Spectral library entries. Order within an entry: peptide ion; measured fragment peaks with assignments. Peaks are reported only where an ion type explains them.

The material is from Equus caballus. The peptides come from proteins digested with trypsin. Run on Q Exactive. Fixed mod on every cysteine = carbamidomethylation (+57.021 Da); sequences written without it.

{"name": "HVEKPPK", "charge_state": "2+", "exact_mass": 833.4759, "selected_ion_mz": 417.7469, "peak_list": [[110.0719,73.2,"imm(H)"],[129.1028,17.2,"y1-H2O"],[130.0867,10.5,"y1-NH3"],[147.1133,16.9,"y1"],[209.1402,100.0,"a2"],[226.1555,10.2,"y2-H2O"],[237.1351,48.4,"b2"],[244.1662,44.9,"y2"],[337.1874,13.6,"int. EKP-H2O"],[355.1992,10.3,"int. EKP"],[598.3586,13.3,"y5"]]}
Confidence: probable

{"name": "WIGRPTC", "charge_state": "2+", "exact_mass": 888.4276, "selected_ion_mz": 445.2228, "peak_list": [[133.0436,5.9,"imm(C(cam))"],[159.0919,92.3,"imm(W)"],[179.0487,17.8,"y1"],[272.1760,42.4,"a2"],[280.0965,4.6,"y2"],[327.2147,12.4,"int. IGR"],[359.1385,4.1,"y3-H2O"],[377.1495,29.2,"y3"],[412.2305,4.8,"int. GRPT"],[590.2723,100.0,"y5"],[703.3561,63.6,"y6"]]}
Confidence: probable